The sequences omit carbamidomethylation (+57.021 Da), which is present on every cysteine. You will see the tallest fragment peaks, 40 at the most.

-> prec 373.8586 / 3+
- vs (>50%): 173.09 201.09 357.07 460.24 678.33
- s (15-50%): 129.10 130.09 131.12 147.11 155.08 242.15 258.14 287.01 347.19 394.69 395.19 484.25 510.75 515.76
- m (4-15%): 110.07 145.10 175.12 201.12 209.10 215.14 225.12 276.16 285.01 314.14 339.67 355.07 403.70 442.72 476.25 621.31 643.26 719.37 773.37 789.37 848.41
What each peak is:
a2 173.09
y6 678.33
y8 2+ 460.24
b2 201.09
y1 147.11
y1-H2O 129.10
y7-NH3 2+ 395.19
y4 484.25
y7-H2O 2+ 394.69
y1-NH3 130.09
y9-H2O 2+ 515.76
y3 347.19
y2-H2O 258.14
int. LQ 242.15
y7-NH3 789.37
y2 276.16
immonium H 110.07
y6 2+ 339.67
int. HA 209.10
y7 2+ 403.70
y5 621.31
b7 773.37
ID: AELQGHHAEK
Reliability: 99%
Calculated monoisotopic mass: 1118.5469 Da
Mass error: +6.3 ppm
Bonds covered: 8 of 9
Taxon: Homo sapiens
Measured neutral mass: 1118.554 Da
Stretches of unproven order: A1-E2

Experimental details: Sample origin: Homo sapiens. Protein digestion was performed with trypsin. The data were collected using HCD fragmentation.